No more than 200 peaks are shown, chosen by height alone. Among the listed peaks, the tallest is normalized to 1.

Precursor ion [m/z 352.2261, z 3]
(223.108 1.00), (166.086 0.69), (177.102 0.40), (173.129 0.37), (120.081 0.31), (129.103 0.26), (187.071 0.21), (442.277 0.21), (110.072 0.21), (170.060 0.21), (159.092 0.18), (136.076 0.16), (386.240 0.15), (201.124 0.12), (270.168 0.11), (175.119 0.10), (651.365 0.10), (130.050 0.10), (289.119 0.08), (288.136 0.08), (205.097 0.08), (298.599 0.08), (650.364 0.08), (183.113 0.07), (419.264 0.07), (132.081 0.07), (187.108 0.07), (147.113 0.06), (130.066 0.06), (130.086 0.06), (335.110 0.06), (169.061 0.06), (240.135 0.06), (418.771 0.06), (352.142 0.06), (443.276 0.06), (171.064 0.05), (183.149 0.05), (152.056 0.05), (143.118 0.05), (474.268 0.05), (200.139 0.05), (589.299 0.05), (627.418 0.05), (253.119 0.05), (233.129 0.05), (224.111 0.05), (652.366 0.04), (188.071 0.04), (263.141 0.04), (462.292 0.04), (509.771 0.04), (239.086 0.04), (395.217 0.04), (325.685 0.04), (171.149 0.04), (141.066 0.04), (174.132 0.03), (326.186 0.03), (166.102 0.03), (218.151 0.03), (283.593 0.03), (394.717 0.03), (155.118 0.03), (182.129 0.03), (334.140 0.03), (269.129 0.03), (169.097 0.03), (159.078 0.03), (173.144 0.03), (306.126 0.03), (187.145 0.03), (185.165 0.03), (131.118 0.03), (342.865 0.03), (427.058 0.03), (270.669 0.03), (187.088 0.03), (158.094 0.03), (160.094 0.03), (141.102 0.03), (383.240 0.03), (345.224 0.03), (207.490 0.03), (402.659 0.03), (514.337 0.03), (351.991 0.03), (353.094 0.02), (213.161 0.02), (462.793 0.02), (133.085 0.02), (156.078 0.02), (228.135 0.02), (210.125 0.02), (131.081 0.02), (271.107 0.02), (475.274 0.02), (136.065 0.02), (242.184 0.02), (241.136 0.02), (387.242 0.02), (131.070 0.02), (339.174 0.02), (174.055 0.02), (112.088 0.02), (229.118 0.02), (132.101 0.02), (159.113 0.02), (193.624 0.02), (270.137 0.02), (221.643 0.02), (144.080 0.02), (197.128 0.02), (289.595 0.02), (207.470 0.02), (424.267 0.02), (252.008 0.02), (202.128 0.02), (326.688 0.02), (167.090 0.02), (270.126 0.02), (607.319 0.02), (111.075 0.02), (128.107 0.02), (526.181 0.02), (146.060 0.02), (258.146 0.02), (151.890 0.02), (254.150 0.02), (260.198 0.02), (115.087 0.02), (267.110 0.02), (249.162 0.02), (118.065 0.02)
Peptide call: SLQVLKPAAK
Match confidence: 0.90
Mods: none; Calculated monoisotopic mass: 1053.6546 Da; Precursor mass error: +1.7 ppm; Bonds covered: 6 of 9; Order not fixed by the main ion series: S1-L2, Q3-V4, P7-A8
Fragment assignments:
129.103  y(1)-H2O
130.086  y(1)-NH3
147.113  y(1)
173.129  a(2)
174.132  a(2) isotope
183.113  b(2)-H2O
193.624  y(4)(2+)
200.139  y(2)-H2O
201.124  b(2)
202.128  b(2) isotope
218.151  y(2)
386.240  y(4)
387.242  y(4) isotope
419.264  b(8)(2+)
514.337  y(5)
627.418  y(6)

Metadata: Proteolysis was carried out with trypsin. Mass spectrometer Q Exactive, fragmentation HCD.